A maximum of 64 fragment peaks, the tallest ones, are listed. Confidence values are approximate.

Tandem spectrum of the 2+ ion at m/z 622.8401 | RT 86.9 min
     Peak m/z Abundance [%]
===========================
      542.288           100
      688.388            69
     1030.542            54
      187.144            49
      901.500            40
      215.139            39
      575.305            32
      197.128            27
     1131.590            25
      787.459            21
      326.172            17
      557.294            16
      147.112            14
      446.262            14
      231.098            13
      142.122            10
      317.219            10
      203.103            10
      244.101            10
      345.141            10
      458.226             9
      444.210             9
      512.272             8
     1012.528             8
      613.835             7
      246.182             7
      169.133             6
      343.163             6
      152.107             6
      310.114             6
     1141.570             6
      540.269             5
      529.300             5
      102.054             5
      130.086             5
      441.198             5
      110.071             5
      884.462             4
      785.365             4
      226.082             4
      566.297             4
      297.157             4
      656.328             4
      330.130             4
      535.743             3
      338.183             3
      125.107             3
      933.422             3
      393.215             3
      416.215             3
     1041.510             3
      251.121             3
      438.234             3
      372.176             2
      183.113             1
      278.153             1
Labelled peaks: y1 at 147.112, y2 at 246.182, y3 at 317.219, y4 at 446.262, y5 at 575.305, y6 at 688.388, y7 at 787.459, y8 at 901.500, y9 at 1030.542, y10 at 1131.590, y10^2 at 566.297, b2 at 215.139, b4 at 458.226, b5 at 557.294, y1-17 at 130.086, y9-18 at 1012.528, b2-18 at 197.128, b3-18 at 326.172, b4-17 at 441.198, b5-17 at 540.269, a2 at 187.144, a5 at 529.300, precursor-18^2 at 613.835, TE-28 internal at 203.103, TE internal at 231.098, EEA internal at 330.130, ENV internal at 343.163, TEN internal at 345.141, IEE internal at 372.176, TENV internal at 444.210, E immonium at 102.054
Assignment: LTENVIEEAVK (very high)
PTMs: none; Molecular formula: C54H93N13O20; Calculated monoisotopic mass: 1243.6660 Da; Share of listed intensity explained: 72%; Protein: Saposin B-type domain-containing protein (HPBE_LOCUS24235, A0A183GNG6); Location: 48-58; Organism: Heligmosomoides polygyrus; Measured neutral mass: 1243.666 Da; Stretches of unproven order: none

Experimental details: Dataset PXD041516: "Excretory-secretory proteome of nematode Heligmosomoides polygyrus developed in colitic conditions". The sample was taken from Heligmosomoides polygyrus bakeri. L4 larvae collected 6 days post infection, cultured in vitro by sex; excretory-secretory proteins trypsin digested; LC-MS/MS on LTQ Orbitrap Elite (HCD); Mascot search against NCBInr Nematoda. Sample conditions: material: excretory-secretory products; time: L4 stage (6 days post infection). Protease: trypsin. The instrument used was LTQ Orbitrap Elite.